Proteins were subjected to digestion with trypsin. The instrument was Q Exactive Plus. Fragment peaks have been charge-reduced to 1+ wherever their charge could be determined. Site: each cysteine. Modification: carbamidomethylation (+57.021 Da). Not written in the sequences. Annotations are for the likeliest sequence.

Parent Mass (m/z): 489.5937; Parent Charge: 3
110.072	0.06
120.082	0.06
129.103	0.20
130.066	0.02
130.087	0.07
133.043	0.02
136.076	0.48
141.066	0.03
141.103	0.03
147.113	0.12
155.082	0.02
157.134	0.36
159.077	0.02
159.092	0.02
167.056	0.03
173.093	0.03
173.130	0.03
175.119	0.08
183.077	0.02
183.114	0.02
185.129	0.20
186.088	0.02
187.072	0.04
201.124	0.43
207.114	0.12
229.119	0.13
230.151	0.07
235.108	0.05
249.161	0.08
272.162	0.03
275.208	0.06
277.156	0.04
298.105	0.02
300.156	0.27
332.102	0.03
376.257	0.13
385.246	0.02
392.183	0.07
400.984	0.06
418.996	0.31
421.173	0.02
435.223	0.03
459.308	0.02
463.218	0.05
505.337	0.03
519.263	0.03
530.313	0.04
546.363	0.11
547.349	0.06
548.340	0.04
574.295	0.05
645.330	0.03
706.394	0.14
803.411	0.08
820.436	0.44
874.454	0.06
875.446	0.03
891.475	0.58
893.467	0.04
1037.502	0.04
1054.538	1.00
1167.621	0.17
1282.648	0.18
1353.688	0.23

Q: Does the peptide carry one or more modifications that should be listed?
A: No modification to report.

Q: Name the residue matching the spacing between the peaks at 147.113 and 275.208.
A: With a residue mass of 128.095, lysine (K) matches the gap of 128.095.

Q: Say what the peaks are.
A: 147.113 y1, 275.208 y2, 376.257 y3, 546.363 y5, 706.394 y6, 820.436 y7, 891.475 y8, 1054.538 y9, 1167.621 y10, 1282.648 y11, 1353.688 y12, 185.129 b2, 300.156 b3, 129.103 y1-H2O, 130.087 y1-NH3, 803.411 y7-NH3, 874.454 y8-NH3, 519.263 y9-NH3(2+), 157.134 a2, 272.162 a3, 159.077 int AD-CO, 186.088 int AN, 187.072 int AD, 201.124 int DI-CO, 207.114 int YA-CO, 229.119 int DI, 230.151 int TK, 235.108 int YA, 249.161 int IY-CO, 277.156 int IY, 332.102 int NCG, 392.183 int DIY, 463.218 int ADIY, 133.043 immonium C(cam), 136.076 immonium Y

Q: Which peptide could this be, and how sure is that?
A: IADIYANCGITKK, 99%

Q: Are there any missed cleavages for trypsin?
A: Missed sites: 1, after K12.

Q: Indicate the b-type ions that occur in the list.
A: b2 and b3.

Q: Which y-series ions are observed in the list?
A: y1, y2, y3, y5, y6, y7, y8, y9, y10, y11 and y12.

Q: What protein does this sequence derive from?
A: Phosphopentomutase (deoB, A0AAW6S8W1), residues 260 to 272.